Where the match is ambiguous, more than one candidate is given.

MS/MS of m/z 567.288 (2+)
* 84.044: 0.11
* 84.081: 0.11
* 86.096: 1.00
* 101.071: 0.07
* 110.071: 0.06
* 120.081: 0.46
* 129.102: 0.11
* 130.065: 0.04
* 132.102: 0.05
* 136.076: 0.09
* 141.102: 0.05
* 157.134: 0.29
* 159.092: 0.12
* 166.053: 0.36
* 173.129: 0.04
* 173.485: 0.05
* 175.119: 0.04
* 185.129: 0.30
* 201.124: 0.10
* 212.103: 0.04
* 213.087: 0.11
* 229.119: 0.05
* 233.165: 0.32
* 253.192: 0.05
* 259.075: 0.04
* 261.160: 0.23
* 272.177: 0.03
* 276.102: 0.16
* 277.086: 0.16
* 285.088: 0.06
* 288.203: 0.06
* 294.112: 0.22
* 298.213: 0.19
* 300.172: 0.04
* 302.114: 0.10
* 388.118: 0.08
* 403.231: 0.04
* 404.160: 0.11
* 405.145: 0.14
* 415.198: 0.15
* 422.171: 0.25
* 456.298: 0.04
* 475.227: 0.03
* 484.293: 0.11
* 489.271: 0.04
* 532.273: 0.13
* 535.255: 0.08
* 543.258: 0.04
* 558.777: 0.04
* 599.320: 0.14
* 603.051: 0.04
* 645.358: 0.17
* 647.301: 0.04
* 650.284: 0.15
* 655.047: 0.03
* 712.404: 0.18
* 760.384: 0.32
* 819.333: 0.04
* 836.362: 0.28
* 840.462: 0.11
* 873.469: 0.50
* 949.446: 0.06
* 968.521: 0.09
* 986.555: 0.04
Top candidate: ALIWDIQQM(ox) (99%)
Modified residues: oxidation on M9
Monoisotopic mass: 1132.5587 Da
Cleavages seen: 7 of 8
Residues the ladder does not order: A1-L2
Fragment matches: imm(Q-NH3) at 84.044; imm(L/I) at 86.096; imm(Q) at 101.071; a2 at 157.134; imm(W) at 159.092; y1 at 166.053; b2 at 185.129; DI-CO internal at 201.124; DI internal at 229.119; IW-CO internal at 272.177; y2-H2O at 276.102; y2-NH3 at 277.086; y2 at 294.112; b3 at 298.213; IW internal at 300.172; WD internal at 302.114; y3-H2O at 404.160; y3-NH3 at 405.145; IWD internal at 415.198; y3 at 422.171; a4 at 456.298; b4 at 484.293; y4 at 535.255; WDIQ internal at 543.258; precursor-NH3++ at 558.777; b5 at 599.320; y5 at 650.284; b6 at 712.404; y6-NH3 at 819.333; y6 at 836.362; b7 at 840.462; y7 at 949.446; b8 at 968.521
Looks chimeric with: FLLDIEDRI/2 at m/z 567.31, with y1 at 132.102; b2 at 261.160; y2 at 288.203; y3 at 403.231; b4 at 489.271; y4 at 532.273; y5 at 645.358; y6 at 760.384; y7 at 873.469; y8 at 986.555

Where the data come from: Taxonomy: Homo sapiens. Conditions of this sample: run type: fraction series; strain: SK-N-MC expressing HLA-A*02:01; material: cells; health: Ewing sarcoma; treatment: interferon gamma; dose: 100 IU/mL; time: 24 h; extract: HLA class I peptides (bb7.2 immunoprecipitation); fraction: 4. Digestion protocol: none (no protease). Mass spectrometer: Orbitrap Fusion. Fragmentation method: HCD.